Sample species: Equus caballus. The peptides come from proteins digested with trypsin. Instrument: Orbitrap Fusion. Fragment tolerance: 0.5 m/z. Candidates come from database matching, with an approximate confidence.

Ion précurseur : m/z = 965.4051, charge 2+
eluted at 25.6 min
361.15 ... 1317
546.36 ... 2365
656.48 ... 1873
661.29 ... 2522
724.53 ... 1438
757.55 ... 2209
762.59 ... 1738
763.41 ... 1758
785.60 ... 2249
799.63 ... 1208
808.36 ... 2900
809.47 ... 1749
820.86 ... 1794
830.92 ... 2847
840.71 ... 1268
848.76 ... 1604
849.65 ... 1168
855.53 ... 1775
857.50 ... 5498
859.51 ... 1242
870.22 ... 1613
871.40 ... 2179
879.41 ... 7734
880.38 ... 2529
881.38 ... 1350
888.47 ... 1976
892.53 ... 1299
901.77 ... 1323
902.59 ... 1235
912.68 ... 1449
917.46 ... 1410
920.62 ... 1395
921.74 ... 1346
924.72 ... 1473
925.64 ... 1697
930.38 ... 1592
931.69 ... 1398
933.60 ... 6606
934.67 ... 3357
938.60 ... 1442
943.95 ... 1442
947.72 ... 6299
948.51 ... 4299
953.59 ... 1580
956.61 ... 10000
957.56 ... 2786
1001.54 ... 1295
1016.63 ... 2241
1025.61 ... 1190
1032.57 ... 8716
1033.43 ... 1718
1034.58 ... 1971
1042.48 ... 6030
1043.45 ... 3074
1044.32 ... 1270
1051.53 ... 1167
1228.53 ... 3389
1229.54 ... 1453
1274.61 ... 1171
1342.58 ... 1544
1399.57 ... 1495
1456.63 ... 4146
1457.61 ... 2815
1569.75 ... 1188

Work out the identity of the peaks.
b4 or y3 = 361.15, y5 = 546.36, y6 = 661.29, y14++ = 785.60, y7 = 808.36, y7 iso1 = 809.47, y16++ = 857.50, b9-NH3 = 871.40, y8 = 879.41, y8 iso1 = 880.38, b9 = 888.47, p-H2O++ = 956.61, y9 = 1042.48, y9 iso1 = 1043.45, b10 = 1051.53, y10 = 1228.53, y10 iso1 = 1229.54, y11 = 1342.58, y12 = 1399.57, y13 = 1456.63, y13 iso1 = 1457.61, y14 = 1569.75

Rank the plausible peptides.
SEGSLGGNWYAM[Oxidation]DNAGER
Confidence in the match: 0.99
Runners-up: none found